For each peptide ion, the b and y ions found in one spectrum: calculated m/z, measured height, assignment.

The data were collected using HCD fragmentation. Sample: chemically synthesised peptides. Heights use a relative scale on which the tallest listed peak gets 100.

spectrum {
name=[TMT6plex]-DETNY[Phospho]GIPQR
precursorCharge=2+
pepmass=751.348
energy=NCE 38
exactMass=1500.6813
m/z (Th)	abundance	assignment
400.23	100	y3
175.12	66	y1
345.20	59	b1
474.24	28	b2
989.38	28	b6
689.33	24	b4
1102.47	22	b7
575.29	11	b3
570.34	10	y5
932.36	8	b5
1028.46	8	y8
303.18	6	y2
1157.50	6	y9
1327.58	6	b9
513.31	5	y4
813.37	4	y6
927.41	4	y7
}

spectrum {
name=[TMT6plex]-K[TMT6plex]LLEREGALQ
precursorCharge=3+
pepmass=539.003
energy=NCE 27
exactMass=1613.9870
m/z (Th)	abundance	assignment
734.97	100	b9(2+)
147.08	88	y1
678.42	38	b8(2+)
294.22	34	b1(2+)
350.76	22	b2(2+)
260.16	19	y2
407.30	19	b3(2+)
614.39	17	b6(2+)
471.82	16	b4(2+)
915.49	12	y8
549.87	8	b5(2+)
802.41	8	y7
642.91	7	b7(2+)
}

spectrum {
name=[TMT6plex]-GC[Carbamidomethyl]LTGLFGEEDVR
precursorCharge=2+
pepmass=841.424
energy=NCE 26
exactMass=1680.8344
m/z (Th)	abundance	assignment
274.19	100	y2
1408.66	42	b11
175.12	8	y1
831.46	8	b6
518.26	6	y4
978.53	6	b7
560.31	5	b3
661.35	5	b4
389.21	4	y3
1164.59	4	b9
447.22	3	b2
704.32	3	y6
718.38	3	b5
851.39	3	y7
1021.49	3	y9
1122.54	3	y10
1293.63	3	b10
1507.73	3	b12
287.19	2	b1
1235.63	2	y11
1035.55	1	b8
}

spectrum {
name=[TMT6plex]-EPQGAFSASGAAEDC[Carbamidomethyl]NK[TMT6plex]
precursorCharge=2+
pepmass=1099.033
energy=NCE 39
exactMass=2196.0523
m/z (Th)	abundance	assignment
359.21	100	b1
650.35	54	y3
376.28	26	y1
712.38	24	b5
765.38	21	y4
965.46	18	y6
1180.55	17	y9
490.32	16	y2
584.32	16	b3
641.35	15	b4
894.42	15	y5
1093.51	15	y8
1338.62	13	y11
859.45	12	b6
946.48	11	b7
1251.58	10	y10
456.27	8	b2
1036.49	7	y7
1017.52	6	b8
1485.68	6	y12
1232.61	5	b11
919.93	4	y16(2+)
1104.55	4	b9
1161.57	4	b10
1613.74	4	y14
1838.85	4	y16
1547.72	3	b14
1303.65	2	b12
1432.69	2	b13
1556.72	2	y13
}

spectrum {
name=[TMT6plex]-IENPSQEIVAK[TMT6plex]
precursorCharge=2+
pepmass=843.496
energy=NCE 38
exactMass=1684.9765
m/z (Th)	abundance	assignment
472.30	100	b2
586.34	90	b3
447.31	82	y2
376.28	77	y1
343.25	65	b1
546.38	56	y3
1027.53	44	b7
1100.65	34	y8
659.47	31	y4
1140.61	22	b8
788.51	20	y5
898.48	17	b6
1239.68	13	b9
770.42	12	b5
916.57	10	y6
1214.69	9	y9
683.39	8	b4
1003.60	8	y7
1310.72	6	b10
1343.74	6	y10
550.83	2	y8(2+)
}

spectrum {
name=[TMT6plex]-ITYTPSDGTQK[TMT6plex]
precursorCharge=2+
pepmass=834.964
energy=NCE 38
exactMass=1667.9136
m/z (Th)	abundance	assignment
662.40	100	y4
343.25	92	b1
961.52	90	y7
444.30	70	b2
708.41	60	b4
607.37	59	b3
376.28	48	y1
1007.52	29	b7
504.33	24	y2
1062.56	22	y8
1326.67	22	y10
777.43	14	y5
864.46	11	y6
1225.63	11	y9
605.38	10	y3
481.26	5	y7(2+)
1293.65	4	b10
1165.59	3	b9
531.79	2	y8(2+)
892.50	2	b6
1064.55	2	b8
}

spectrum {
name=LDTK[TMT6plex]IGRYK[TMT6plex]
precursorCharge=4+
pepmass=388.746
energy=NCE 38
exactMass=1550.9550
m/z (Th)	abundance	assignment
480.30	100	y8(3+)
441.96	95	y7(3+)
433.28	63	y5(2+)
539.34	49	y2
376.28	46	y1
376.73	30	y4(2+)
408.27	21	y6(3+)
229.12	17	b2
687.42	5	b4
348.22	4	y3(2+)
}

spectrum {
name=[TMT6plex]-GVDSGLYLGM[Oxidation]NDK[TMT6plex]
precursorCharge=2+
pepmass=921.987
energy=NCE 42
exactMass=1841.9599
m/z (Th)	abundance	assignment
501.29	100	b3
376.28	99	y1
645.34	49	b5
758.42	46	b6
287.19	45	b1
921.49	31	b7
386.26	28	b2
588.32	22	b4
922.49	20	y6
491.30	14	y2
605.35	12	y3
1034.57	10	b8
1091.59	5	b9
}

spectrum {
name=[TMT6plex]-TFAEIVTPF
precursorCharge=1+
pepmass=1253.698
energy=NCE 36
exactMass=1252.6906
m/z (Th)	abundance	assignment
678.37	100	b4
791.45	39	b5
549.32	24	b3
478.29	17	b2
890.52	15	b6
331.22	13	b1
263.14	4	y2
991.57	2	b7
}

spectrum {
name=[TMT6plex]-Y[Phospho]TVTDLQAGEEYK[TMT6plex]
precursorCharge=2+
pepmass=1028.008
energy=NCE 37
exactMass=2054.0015
m/z (Th)	abundance	assignment
889.39	100	b5
376.28	69	y1
539.34	55	y2
473.20	52	b1
925.48	45	y6
854.45	42	y5
574.25	40	b2
1166.63	34	y8
668.38	30	y3
673.32	29	b3
1130.53	23	b7
1002.47	22	b6
1053.54	20	y7
774.36	16	b4
1382.70	15	y10
797.42	12	y4
1281.65	11	y9
1201.57	10	b8
1516.68	6	b11
1582.82	6	y12
1387.63	5	b10
1481.77	5	y11
1258.59	4	b9
1679.74	2	b12
}

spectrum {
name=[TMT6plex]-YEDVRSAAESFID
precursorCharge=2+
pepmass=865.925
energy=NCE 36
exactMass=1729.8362
m/z (Th)	abundance	assignment
637.30	100	b3
1094.55	62	y10
742.86	47	b11(2+)
669.33	37	b10(2+)
625.81	31	b9(2+)
799.41	16	b12(2+)
247.13	14	y2
393.23	14	b1
522.28	11	b2
736.37	11	b4
1338.62	10	y12
1209.57	6	y11
490.26	4	b6(2+)
525.77	4	b7(2+)
561.29	4	b8(2+)
1250.62	4	b9
1484.72	4	b11
979.50	3	b6
995.48	3	y9
}

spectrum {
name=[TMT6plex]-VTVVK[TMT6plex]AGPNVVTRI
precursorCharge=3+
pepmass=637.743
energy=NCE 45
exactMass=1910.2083
m/z (Th)	abundance	assignment
662.92	100	b9(2+)
329.24	89	b1
430.29	71	b2
529.35	70	b3
557.37	62	b7(2+)
493.34	54	b5(2+)
528.86	30	b6(2+)
855.50	25	y8
926.54	22	y9
712.46	21	b10(2+)
798.48	14	y7
389.25	13	y3
488.32	11	y4
288.20	10	y2
792.00	9	y13(2+)
642.40	8	y10(2+)
741.47	7	y12(2+)
812.51	7	b12(2+)
587.39	6	y5
691.94	6	y11(2+)
761.99	5	b11(2+)
701.43	4	y6
1283.80	4	y10
132.10	2	y1
605.90	2	b8(2+)
1324.84	2	b9
1382.87	2	y11
}

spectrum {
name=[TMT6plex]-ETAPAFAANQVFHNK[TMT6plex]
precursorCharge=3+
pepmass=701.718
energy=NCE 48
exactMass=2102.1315
m/z (Th)	abundance	assignment
699.39	100	b5
531.30	92	b3
490.32	52	y2
460.26	45	b2
359.21	34	b1
376.28	33	y1
846.46	22	b6
628.35	17	b4
627.38	16	y3
314.19	10	y3(2+)
774.45	8	y4
917.49	7	b7
501.29	3	y6(2+)
629.35	3	y9(2+)
873.51	2	y5
988.53	2	b8
1102.57	2	b9
}

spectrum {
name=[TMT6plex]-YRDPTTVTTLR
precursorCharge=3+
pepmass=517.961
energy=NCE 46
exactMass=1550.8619
m/z (Th)	abundance	assignment
175.12	100	y1
332.68	58	b3(2+)
275.17	45	b2(2+)
490.30	35	y4
888.51	31	y8
690.41	28	y6
393.23	27	b1
689.38	20	b10(2+)
589.37	19	y5
482.26	18	b6(2+)
288.20	15	y2
389.25	12	y3
531.79	8	b7(2+)
664.36	8	b3
791.46	8	y7
381.21	6	b4(2+)
431.73	6	b5(2+)
549.33	5	b2
582.32	4	b8(2+)
963.51	4	b6
632.84	2	b9(2+)
761.41	2	b4
1003.54	2	y9
}